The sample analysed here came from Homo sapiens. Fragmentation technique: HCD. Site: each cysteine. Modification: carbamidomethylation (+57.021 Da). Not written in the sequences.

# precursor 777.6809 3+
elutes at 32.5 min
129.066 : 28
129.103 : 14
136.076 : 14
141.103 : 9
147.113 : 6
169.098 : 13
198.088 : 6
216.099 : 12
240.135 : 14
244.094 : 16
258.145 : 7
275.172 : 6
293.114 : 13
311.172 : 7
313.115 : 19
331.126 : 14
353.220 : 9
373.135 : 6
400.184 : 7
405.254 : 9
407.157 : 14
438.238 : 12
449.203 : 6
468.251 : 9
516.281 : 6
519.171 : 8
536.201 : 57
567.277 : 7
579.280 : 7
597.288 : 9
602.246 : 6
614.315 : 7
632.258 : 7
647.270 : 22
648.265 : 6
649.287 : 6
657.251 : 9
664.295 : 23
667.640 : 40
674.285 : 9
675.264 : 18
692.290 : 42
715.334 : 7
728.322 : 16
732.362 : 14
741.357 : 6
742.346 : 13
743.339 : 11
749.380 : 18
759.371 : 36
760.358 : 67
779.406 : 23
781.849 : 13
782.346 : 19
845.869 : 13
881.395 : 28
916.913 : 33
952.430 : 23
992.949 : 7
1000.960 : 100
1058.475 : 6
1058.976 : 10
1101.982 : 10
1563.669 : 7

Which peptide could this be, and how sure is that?
GASDPAAAQGMTREEYEEYQK
Estimated confidence: 99%

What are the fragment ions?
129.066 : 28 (b2)
129.103 : 14 (y1-H2O)
136.076 : 14 (immonium Y)
141.103 : 9 (unassigned)
147.113 : 6 (y1)
169.098 : 13 (unassigned)
198.088 : 6 (b3-H2O)
216.099 : 12 (b3)
240.135 : 14 (internal PAA)
244.094 : 16 (unassigned)
258.145 : 7 (y2-NH3)
275.172 : 6 (y2)
293.114 : 13 (unassigned)
311.172 : 7 (internal PAAA)
313.115 : 19 (b4-H2O)
331.126 : 14 (b4)
353.220 : 9 (unassigned)
373.135 : 6 (unassigned)
400.184 : 7 (unassigned)
405.254 : 9 (unassigned)
407.157 : 14 (unassigned)
438.238 : 12 (y3)
449.203 : 6 (unassigned)
468.251 : 9 (unassigned)
516.281 : 6 (unassigned)
519.171 : 8 (unassigned)
536.201 : 57 (unassigned)
567.277 : 7 (y4)
579.280 : 7 (unassigned)
597.288 : 9 (unassigned)
602.246 : 6 (unassigned)
614.315 : 7 (unassigned)
632.258 : 7 (unassigned)
647.270 : 22 (unassigned)
648.265 : 6 (unassigned)
649.287 : 6 (unassigned)
657.251 : 9 (unassigned)
664.295 : 23 (unassigned)
667.640 : 40 (unassigned)
674.285 : 9 (unassigned)
675.264 : 18 (unassigned)
692.290 : 42 (unassigned)
715.334 : 7 (unassigned)
728.322 : 16 (b15-NH3^2)
732.362 : 14 (unassigned)
741.357 : 6 (unassigned)
742.346 : 13 (unassigned)
743.339 : 11 (unassigned)
749.380 : 18 (unassigned)
759.371 : 36 (unassigned)
760.358 : 67 (unassigned)
779.406 : 23 (unassigned)
781.849 : 13 (y12^2)
782.346 : 19 (y12^2 M+1)
845.869 : 13 (y13^2)
881.395 : 28 (y14^2)
916.913 : 33 (y15^2)
952.430 : 23 (y16^2)
992.949 : 7 (unassigned)
1000.960 : 100 (y17^2)
1058.475 : 6 (unassigned)
1058.976 : 10 (unassigned)
1101.982 : 10 (y19^2)
1563.669 : 7 (unassigned)

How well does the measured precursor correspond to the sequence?
The calculated m/z comes out at 777.6780, for an error of +3.8 ppm.

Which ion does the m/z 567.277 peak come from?
That's y4 at m/z 567.277, in other words the last 4 residues (EYQK), charge 1+.